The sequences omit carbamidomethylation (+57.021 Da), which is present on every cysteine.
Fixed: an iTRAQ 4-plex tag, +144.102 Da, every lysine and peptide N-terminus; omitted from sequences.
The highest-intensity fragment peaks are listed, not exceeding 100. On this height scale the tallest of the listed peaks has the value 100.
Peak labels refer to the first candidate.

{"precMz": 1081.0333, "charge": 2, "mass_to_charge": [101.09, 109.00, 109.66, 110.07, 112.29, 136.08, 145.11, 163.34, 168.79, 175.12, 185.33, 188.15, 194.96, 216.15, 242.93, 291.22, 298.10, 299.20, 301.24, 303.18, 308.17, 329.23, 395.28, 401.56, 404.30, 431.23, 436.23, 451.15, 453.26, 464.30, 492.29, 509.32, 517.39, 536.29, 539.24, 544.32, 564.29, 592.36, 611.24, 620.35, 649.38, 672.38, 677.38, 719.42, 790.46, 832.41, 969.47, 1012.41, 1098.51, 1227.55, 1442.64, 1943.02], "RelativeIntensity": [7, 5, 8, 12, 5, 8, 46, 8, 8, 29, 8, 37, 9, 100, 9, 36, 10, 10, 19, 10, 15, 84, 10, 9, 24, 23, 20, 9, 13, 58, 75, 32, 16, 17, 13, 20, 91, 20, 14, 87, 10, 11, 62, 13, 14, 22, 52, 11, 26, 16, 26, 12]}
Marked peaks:
mz,ion
175.12,y(1) +R
303.18,y(2) +Q
431.23,y(3) +Q
544.32,y(4) +L
672.38,y(5) +Q
832.41,y(6) +C
969.47,y(7) +H
1098.51,y(8) +E
1227.55,y(9) +E
1442.64,y(11) +SQ
216.15,b(1) +A
329.23,b(2) +L
492.29,b(3) +Y
620.35,b(4) +Q
719.42,b(5) +V
188.15,a(1)
301.24,a(2)
464.30,a(3)
592.36,a(4)
298.10,internal HC
539.24,internal HCQL
110.07,imm. H
136.08,imm. Y
145.11,cleaved tag
Hits:
- ALYQVSQEEHCQLQQR | 99%
Monoisotopic mass: 2160.0504 Da
Error: +0.8 ppm
Share of listed intensity explained: 62%
From protein: Coiled-coil domain-containing protein 136 (Ccdc136, Q3TVA9)
Residues: 860-875
Species: Mus musculus
Precursor neutral mass: 2160.052 Da
Residues whose order the peaks leave open: S6-Q7

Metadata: The origin of the sample is Mus musculus. Sample conditions: material: sperm; itraq mix: Cmtm4 knockout and wild type. Proteins were proteolysed with trypsin. Instrument = Q Exactive.